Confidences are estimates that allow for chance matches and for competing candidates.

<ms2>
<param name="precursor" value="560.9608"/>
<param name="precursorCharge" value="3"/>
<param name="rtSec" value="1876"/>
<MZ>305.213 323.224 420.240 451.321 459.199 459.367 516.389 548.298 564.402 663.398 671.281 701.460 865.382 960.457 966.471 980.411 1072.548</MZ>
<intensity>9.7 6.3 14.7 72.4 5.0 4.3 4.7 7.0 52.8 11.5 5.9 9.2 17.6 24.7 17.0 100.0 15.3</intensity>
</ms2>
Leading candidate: [TMTpro]-DQSDDDHLK[TMTpro]
Confidence in the match: very strong
Other candidates: none found
Mods: a TMTpro tag on the N-terminus and a TMTpro tag on K9; Molecular formula: C58[13C]14H115N15[15N]4O26; Precursor mass error: -0.4 ppm; Share of listed intensity explained: 75%; Bond coverage: 6 of 8; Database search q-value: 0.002; Precursor neutral mass: 1679.861 Da
Explained peaks: 451.321 [y1], 564.402 [y2], 701.460 [y3], 420.240 [b1], 548.298 [b2], 865.382 [b5], 980.411 [b6], 305.213 [whole tag]

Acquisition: The biological source of the sample is Homo sapiens. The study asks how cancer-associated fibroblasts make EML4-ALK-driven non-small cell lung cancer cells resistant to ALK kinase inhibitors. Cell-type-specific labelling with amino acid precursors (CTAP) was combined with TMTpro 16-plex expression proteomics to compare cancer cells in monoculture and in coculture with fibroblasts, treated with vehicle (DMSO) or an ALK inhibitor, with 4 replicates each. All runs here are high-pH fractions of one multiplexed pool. Recorded for this sample: run type: fraction series; extract: whole proteome (no phospho-enrichment); tmt channels: vehicle (DMSO) or ALK inhibitor (AL1), monoculture or coculture with fibroblasts, 4 replicates each; fraction: 03. The proteins underwent trypsin digestion. MS instrument: Q Exactive.